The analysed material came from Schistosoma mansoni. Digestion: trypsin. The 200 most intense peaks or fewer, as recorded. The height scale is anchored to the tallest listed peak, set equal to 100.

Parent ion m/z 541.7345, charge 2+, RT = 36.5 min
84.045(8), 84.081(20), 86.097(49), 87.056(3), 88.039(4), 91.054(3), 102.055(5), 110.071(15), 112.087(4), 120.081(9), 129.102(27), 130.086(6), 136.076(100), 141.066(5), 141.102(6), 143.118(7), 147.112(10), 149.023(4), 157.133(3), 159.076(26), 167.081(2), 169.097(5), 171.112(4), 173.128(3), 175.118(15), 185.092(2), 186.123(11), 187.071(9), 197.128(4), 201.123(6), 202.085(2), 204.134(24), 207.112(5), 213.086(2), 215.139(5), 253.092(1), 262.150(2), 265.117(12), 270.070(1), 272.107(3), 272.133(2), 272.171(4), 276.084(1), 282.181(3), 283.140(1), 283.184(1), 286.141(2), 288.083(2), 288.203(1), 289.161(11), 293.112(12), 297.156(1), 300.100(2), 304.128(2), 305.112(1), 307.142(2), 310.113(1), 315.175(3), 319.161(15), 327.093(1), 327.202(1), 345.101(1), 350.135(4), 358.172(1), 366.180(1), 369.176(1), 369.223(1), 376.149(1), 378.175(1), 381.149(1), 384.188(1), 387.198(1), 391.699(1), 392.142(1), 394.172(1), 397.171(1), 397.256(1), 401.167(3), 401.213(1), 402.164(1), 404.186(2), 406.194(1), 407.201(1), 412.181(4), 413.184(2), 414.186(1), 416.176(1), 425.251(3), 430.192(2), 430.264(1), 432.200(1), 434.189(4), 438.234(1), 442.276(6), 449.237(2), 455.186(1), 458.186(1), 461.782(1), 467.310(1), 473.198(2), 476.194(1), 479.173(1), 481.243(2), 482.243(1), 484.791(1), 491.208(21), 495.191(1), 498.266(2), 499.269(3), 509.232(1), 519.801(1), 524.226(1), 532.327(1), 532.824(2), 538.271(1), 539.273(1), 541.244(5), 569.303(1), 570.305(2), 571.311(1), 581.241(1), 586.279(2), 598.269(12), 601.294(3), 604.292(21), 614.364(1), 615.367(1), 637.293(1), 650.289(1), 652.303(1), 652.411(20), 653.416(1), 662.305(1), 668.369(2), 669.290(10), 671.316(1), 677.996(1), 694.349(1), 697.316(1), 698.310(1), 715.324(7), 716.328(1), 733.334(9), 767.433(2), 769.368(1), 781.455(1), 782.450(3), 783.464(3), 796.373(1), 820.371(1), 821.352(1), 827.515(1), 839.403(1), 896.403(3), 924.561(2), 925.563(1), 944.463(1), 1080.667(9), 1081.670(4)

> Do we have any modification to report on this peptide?
No, none to report.

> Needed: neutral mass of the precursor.
Multiplying (m/z − 1.00728) by 2 gives a neutral mass of 1081.454 Da.

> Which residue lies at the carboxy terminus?
Lysine, i.e. K.

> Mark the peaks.
- y1 +K, 147.112
- y2 +G, 204.134
- y3 +D, 319.161
- y4 +D, 434.189
- y5 +G, 491.208
- y6 +L, 604.292
- y7 +E, 733.334
- y8 +Y, 896.403
- b2 +DA, 187.071
- b3 +Y, 350.135
- b4 +E, 479.173
- y1-H2O, 129.102
- y1-NH3, 130.086
- y2-H2O, 186.123
- y4-H2O, 416.176
- y5-H2O, 473.198
- y6-H2O, 586.279
- y7-H2O, 715.324
- a1, 88.039
- a2, 159.076
- int. LG-CO, 143.118
- int. LG, 171.112
- int. YE-CO, 265.117
- int. LGD, 286.141
- int. GDD, 288.083
- int. YE, 293.112
- int. GDDG, 345.101
- int. LGDD, 401.167
- int. YEL, 406.194
- imm(E-H2O), 84.045
- imm(K-NH3), 84.081
- imm(L/I), 86.097
- imm(E), 102.055
- imm(Y), 136.076
- int. YEL 13C, 407.201
- y7-H2O 13C, 716.328

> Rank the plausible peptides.
DAYELGDDGK [0.99]

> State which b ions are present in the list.
b2, b3 and b4.

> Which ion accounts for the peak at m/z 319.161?
Assignment for m/z 319.161: y3, i.e. the last 3 residues (DGK), charge 1+.